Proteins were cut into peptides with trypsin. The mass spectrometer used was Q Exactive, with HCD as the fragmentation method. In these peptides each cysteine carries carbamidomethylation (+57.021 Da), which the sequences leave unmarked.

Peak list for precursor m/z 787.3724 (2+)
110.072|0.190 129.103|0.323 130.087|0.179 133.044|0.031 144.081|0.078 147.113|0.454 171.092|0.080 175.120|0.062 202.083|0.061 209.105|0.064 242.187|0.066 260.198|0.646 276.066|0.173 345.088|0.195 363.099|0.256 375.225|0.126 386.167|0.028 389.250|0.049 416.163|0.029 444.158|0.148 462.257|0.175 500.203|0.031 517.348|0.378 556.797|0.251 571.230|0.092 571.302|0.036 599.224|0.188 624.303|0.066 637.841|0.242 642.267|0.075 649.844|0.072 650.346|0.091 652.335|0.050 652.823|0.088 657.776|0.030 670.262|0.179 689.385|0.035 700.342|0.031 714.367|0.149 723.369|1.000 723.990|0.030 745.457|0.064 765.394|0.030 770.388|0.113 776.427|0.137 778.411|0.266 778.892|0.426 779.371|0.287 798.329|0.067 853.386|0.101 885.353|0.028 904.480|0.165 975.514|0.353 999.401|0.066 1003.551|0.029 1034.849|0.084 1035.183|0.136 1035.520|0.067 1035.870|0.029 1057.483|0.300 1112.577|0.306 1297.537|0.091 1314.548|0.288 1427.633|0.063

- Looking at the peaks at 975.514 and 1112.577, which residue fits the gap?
  The interval measures 137.063 and matches histidine (H), residue mass 137.059.

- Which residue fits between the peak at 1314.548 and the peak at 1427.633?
  The interval measures 113.085 and matches leucine or isoleucine (L/I), residue mass 113.084.

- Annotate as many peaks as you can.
  - y1 +K, 147.113
- y2 +I, 260.198
- y3 +D, 375.225
- y4 +S, 462.257
- y6 +NL, 689.385
- y7 +S, 776.427
- y8 +Q, 904.480
- y9 +A, 975.514
- y10 +H, 1112.577
- y10²⁺, 556.797
- y12²⁺ +SV, 649.844
- b2 +CD, 276.066
- b3 +S, 363.099
- b5 +VH, 599.224
- b6 +A, 670.262
- b7 +Q, 798.329
- b8 +S, 885.353
- b9 +N, 999.401
- b9²⁺, 500.203
- b12 +LSD, 1314.548
- b12²⁺, 657.776
- b13 +I, 1427.633
- y1-H2O, 129.103
- y1-NH3, 130.087
- y2-H2O, 242.187
- b3-H2O, 345.088
- b4-H2O, 444.158
- b12-NH3, 1297.537
- a1, 133.044
- a5, 571.230
- a6, 642.267
- internal-SN, 202.083
- internal-HA, 209.105
- immonium H, 110.072
- y12²⁺ 13C, 650.346

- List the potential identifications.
  CDSVHAQSNLSDIK
Posterior probability: 0.99
Close rivals: none